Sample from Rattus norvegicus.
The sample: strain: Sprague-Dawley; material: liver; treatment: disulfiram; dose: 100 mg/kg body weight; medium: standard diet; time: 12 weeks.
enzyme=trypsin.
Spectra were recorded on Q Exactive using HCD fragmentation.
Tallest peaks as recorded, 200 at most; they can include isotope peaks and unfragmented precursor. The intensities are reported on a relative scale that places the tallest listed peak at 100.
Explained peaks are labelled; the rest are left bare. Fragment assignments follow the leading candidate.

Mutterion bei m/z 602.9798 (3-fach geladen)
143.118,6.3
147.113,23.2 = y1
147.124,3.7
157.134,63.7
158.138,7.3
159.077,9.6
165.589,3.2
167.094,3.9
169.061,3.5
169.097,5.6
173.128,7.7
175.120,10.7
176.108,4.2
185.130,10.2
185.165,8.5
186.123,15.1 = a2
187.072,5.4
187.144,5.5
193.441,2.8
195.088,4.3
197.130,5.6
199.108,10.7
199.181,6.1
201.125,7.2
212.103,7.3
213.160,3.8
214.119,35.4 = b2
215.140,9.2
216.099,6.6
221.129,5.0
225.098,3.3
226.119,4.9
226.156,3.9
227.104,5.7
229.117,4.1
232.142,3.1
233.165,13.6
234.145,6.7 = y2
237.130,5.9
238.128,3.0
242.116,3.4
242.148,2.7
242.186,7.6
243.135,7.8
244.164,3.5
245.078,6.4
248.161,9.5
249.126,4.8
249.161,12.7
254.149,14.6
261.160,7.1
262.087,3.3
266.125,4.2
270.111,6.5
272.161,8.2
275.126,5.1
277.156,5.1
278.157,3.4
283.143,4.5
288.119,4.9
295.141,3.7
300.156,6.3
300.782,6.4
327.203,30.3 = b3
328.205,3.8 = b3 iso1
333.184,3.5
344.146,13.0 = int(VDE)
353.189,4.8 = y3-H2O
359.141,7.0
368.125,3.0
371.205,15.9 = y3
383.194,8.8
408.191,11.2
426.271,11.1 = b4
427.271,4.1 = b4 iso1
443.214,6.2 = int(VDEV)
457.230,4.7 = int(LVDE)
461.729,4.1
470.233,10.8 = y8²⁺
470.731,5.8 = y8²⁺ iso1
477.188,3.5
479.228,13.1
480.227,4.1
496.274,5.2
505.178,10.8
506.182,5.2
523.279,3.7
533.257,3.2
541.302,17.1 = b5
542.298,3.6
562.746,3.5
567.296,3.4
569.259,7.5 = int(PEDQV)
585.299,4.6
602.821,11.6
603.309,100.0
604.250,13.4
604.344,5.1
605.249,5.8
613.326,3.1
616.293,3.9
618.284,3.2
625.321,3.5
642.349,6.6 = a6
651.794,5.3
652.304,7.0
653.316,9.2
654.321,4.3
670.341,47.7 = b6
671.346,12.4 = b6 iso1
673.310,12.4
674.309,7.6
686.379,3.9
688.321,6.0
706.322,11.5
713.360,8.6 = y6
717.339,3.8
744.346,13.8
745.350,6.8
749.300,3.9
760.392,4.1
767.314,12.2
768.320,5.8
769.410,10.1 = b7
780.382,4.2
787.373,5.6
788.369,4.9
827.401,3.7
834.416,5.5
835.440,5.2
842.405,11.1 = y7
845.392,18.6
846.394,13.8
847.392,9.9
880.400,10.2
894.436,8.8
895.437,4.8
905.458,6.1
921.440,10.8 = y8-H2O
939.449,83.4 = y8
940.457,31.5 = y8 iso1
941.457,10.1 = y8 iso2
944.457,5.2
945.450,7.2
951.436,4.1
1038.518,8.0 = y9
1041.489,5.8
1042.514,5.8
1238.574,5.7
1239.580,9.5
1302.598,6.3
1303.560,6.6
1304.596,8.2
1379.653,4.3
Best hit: [Carbamidomethyl]-VGLVDEVVPEDQVHSK, probability 75%; another sequence or form, probability 25%